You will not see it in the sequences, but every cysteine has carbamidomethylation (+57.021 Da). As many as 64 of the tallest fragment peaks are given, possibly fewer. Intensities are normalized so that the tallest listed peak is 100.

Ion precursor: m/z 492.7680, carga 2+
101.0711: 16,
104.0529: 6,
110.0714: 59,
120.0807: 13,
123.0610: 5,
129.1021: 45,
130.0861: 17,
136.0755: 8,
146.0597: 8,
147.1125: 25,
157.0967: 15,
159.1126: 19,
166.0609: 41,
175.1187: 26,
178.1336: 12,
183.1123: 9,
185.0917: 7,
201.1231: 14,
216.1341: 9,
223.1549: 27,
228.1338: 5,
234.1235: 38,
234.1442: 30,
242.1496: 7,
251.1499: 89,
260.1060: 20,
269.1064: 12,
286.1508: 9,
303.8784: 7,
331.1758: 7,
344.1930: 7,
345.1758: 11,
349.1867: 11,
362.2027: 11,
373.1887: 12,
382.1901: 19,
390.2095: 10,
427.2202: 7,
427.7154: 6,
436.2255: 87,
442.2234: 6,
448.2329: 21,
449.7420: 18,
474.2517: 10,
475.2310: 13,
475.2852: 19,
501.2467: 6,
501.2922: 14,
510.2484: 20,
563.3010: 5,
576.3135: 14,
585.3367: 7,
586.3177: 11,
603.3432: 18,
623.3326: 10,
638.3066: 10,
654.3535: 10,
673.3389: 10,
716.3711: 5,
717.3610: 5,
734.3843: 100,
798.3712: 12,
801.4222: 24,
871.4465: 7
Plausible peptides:
1. LHMQLQSK - very strong, 99%
PTMs: none
Molecular formula: C42H73N13O12S
Theoretical neutral mass: 983.5222 Da
Precursor error: -0.8 ppm
Backbone bonds with an ion: 7 of 7
Source protein: Beta-soluble NSF attachment protein (NAPB, Q9H115)
Location: 71-78
Measured neutral mass: 983.521 Da
Assignments: Imm-Q at 101.07; Imm-M at 104.05; Imm-H at 110.07; y1-H2O at 129.10; y1-NH3 at 130.09; y1 at 147.11; y2-H2O at 216.13; a2 at 223.15; y2 at 234.14; internal QL at 242.15; b2 at 251.15; internal MQ at 260.11; internal HM at 269.11; y3-H2O at 344.19; y3-NH3 at 345.18; y3 at 362.20; internal MQL at 373.19; b3 at 382.19; y7-H2O^2 at 427.22; y7-NH3^2 at 427.72; y7^2 at 436.23; y4 at 475.29; internal MQLQ at 501.25; b4 at 510.25; y5-H2O at 585.34; y5-NH3 at 586.32; y5 at 603.34; b5 at 623.33; y6-H2O at 716.37; y6-NH3 at 717.36; y6 at 734.38; y7 at 871.45

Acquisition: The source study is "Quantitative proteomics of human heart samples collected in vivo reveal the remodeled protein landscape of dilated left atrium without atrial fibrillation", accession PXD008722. This one is from Homo sapiens. Sample details: material: right atrium biopsy; clinical group: mitral valve regurgitation; fraction: 4. Cleavage enzyme: trypsin. How were the spectra acquired? On Q Exactive, using HCD.